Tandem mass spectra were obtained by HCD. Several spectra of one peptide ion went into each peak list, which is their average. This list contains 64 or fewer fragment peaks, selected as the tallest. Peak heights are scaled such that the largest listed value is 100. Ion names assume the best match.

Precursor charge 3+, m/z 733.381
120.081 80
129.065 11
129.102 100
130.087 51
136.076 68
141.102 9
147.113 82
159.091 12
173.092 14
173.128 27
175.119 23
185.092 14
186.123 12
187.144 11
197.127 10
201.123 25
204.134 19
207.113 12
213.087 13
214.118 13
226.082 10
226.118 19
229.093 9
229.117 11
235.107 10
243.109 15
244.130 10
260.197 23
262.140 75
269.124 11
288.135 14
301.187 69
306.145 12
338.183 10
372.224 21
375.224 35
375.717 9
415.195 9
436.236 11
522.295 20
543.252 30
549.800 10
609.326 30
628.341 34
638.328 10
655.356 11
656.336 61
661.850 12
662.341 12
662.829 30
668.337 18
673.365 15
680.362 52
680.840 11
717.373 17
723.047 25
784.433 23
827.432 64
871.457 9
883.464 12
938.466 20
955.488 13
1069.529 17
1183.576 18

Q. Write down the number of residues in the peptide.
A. 18 amino acid residues.

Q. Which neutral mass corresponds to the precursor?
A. The m/z less the proton mass (1.00728), all multiplied by 3, is 2197.121 Da.

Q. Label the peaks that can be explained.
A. 147.113 = y1, 262.140 = y2, 375.224 = y3, 522.295 = y4, 609.326 = y5, 680.362 = y6, 827.432 = y7, 415.195 = b3, 543.252 = b4, 656.336 = b5, 129.102 = y1-H2O, 130.087 = y1-NH3, 244.130 = y2-H2O, 883.464 = y15-H2O^2+, 269.124 = b2-NH3, 638.328 = b5-H2O, 628.341 = a5, 201.123 = internal ID-CO, 207.113 = internal SF-CO, 229.093 = internal NN, 229.117 = internal ID, 235.107 = internal SF, 288.135 = internal FAS-H2O, 306.145 = internal FAS, 120.081 = imm F

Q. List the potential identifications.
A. EREQIM[+15.9949]VLNNKFASFIDK
Confidence: 0.99

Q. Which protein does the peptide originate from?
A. Keratin, type II cytoskeletal 1b (KRT77, Q7Z794), residues 164 to 181.

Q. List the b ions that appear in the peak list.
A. b3, b4 and b5.

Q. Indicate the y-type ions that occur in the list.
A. y1, y2, y3, y4, y5, y6 and y7.

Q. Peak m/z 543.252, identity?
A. At m/z 543.252 the ion is b4, which denotes the first 4 residues (EREQ), charge 1+.